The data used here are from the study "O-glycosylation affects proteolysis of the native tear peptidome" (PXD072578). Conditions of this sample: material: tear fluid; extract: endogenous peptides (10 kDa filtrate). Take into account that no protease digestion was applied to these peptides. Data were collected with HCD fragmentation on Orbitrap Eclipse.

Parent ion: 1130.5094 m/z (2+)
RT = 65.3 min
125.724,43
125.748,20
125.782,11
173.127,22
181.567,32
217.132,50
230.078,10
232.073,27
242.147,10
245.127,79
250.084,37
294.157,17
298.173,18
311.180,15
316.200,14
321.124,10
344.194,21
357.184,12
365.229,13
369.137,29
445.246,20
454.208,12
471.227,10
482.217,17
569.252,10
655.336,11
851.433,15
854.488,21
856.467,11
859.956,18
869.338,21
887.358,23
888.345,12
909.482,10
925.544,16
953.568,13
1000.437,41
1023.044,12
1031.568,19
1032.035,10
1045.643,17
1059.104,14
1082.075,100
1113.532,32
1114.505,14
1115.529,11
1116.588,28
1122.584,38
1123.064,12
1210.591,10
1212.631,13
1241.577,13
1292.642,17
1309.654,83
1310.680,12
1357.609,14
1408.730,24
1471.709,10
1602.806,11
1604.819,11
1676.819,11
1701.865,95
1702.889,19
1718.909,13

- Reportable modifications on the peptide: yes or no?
  Yes (carbamidomethylation on C2, carbamidomethylation on C6 and carbamidomethylation on C20).

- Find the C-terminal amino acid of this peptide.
  Residue: alanine (A).

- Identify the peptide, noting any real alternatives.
  #1 AC(cam)HLSC(cam)SALLQDNIADAVAC(cam)A (confidence 99%)

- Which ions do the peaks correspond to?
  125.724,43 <unknown>
125.748,20 <unknown>
125.782,11 <unknown>
173.127,22 <unknown>
181.567,32 <unknown>
217.132,50 <unknown>
230.078,10 <unknown>
232.073,27 <b_2+>
242.147,10 <unknown>
245.127,79 <unknown>
250.084,37 <y_2+>
294.157,17 <unknown>
298.173,18 <unknown>
311.180,15 <unknown>
316.200,14 <unknown>
321.124,10 <y_3+>
344.194,21 <unknown>
357.184,12 <unknown>
365.229,13 <unknown>
369.137,29 <b_3+>
445.246,20 <unknown>
454.208,12 <unknown>
471.227,10 <unknown>
482.217,17 <b_4+>
569.252,10 <b_5+>
655.336,11 <unknown>
851.433,15 <unknown>
854.488,21 <unknown>
856.467,11 <unknown>
859.956,18 <unknown>
869.338,21 <b_8-H2O+>
887.358,23 <b_8+>
888.345,12 <unknown>
909.482,10 <unknown>
925.544,16 <unknown>
953.568,13 <unknown>
1000.437,41 <b_9+>
1023.044,12 <unknown>
1031.568,19 <unknown>
1032.035,10 <unknown>
1045.643,17 <unknown>
1059.104,14 <unknown>
1082.075,100 <unknown>
1113.532,32 <b_10+>
1114.505,14 <unknown>
1115.529,11 <unknown>
1116.588,28 <unknown>
1122.584,38 <unknown>
1123.064,12 <unknown>
1210.591,10 <unknown>
1212.631,13 <unknown>
1241.577,13 <b_11+>
1292.642,17 <unknown>
1309.654,83 <unknown>
1310.680,12 <unknown>
1357.609,14 <unknown>
1408.730,24 <unknown>
1471.709,10 <unknown>
1602.806,11 <unknown>
1604.819,11 <unknown>
1676.819,11 <unknown>
1701.865,95 <unknown>
1702.889,19 <unknown>
1718.909,13 <unknown>

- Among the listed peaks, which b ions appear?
  b2, b3, b4, b5, b8, b9, b10 and b11.

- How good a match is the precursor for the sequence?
  The error is -1.8 ppm, given a calculated m/z of 1130.5114.

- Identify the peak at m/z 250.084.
  The peak at m/z 250.084 belongs to y_2+, i.e. the last 2 residues (CA), charge 1+.

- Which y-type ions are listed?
  y2 and y3.